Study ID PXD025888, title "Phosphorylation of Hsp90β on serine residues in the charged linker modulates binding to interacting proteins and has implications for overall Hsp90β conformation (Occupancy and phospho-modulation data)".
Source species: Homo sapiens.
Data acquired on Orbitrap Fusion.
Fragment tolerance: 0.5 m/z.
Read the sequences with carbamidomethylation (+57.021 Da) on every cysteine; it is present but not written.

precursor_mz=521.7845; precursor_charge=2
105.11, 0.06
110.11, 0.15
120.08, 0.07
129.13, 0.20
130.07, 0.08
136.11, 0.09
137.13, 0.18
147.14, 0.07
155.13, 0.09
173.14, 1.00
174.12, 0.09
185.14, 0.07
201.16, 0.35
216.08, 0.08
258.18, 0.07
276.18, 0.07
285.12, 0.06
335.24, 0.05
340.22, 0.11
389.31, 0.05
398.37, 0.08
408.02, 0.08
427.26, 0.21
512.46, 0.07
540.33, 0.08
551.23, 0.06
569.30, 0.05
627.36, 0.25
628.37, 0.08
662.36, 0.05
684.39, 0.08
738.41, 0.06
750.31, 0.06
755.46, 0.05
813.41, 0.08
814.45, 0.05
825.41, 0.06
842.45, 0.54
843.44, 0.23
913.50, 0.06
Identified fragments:
y1-H2O	137.13
y1	155.13
a2	173.14
b2	201.16
y3	340.22
y4	427.26
y5	540.33
y6	627.36
y6+i	628.37
y7-NH3	738.41
y7	755.46
y8-NH3	825.41
y8	842.45
y8+i	843.44
Likeliest peptide: SISQSISGQK(+8), 99%
Chemical formula: C36[13C]6H75N11[15N]2O17
Theoretical neutral mass: 1041.5546 Da
Precursor mass error: -0.1 ppm
Explained intensity: 63%
Cleavages seen: 7 of 9
Measured neutral mass: 1041.554 Da
Residues whose order the peaks leave open: S1-I2, G8-Q9